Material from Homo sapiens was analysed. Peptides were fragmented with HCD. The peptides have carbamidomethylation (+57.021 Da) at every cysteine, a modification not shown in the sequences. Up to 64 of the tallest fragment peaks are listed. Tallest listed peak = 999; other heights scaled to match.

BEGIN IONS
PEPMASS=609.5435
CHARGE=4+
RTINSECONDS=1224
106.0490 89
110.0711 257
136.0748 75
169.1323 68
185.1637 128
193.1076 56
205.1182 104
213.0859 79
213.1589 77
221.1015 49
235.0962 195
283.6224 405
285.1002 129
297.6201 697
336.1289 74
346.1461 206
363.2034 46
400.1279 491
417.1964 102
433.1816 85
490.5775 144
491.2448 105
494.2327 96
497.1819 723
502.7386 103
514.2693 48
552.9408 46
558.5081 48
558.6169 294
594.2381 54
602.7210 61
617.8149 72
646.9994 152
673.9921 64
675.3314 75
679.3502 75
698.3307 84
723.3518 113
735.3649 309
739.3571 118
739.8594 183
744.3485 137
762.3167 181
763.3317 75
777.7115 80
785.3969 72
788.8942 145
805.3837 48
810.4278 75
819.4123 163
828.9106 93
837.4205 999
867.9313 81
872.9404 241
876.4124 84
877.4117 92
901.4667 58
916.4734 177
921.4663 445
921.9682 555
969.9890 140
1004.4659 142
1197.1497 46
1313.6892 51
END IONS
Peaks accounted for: 106.0490: y1 | 110.0711: imm. H | 205.1182: y2 | 213.0859: internal DP | 221.1015: b2-CH4SO | 285.1002: b2 | 297.6201: b5 2+ | 336.1289: b3-CH4SO | 346.1461: b6 2+ | 363.2034: internal PPPA | 400.1279: b3 | 417.1964: y4 | 433.1816: b4-CH4SO | 497.1819: b4 | 558.6169: y15 3+ | 594.2381: b5 | 617.8149: y11 2+ | 646.9994: y18 3+ | 675.3314: y12 2+ | 679.3502: y19 3+ | 739.3571: y13 2+ | 739.8594: y13 2+ 13C | 744.3485: b20 3+ | 762.3167: b7 | 788.8942: y14 2+ | 828.9106: y15-NH3 2+ | 837.4205: y15 2+ | 872.9404: y16 2+ | 877.4117: y8-NH3 | 921.4663: y17 2+ | 921.9682: y17 2+ 13C | 969.9890: y18 2+
Candidate peptides:
#1 HM[Oxidation]DPPPAPVQDRSPSPRHPDVS (prob. 99%)
Theoretical neutral mass: 2434.1448 Da
Precursor mass error: +0.0 ppm
Explained intensity: 68%
Cleavages seen: 13 of 21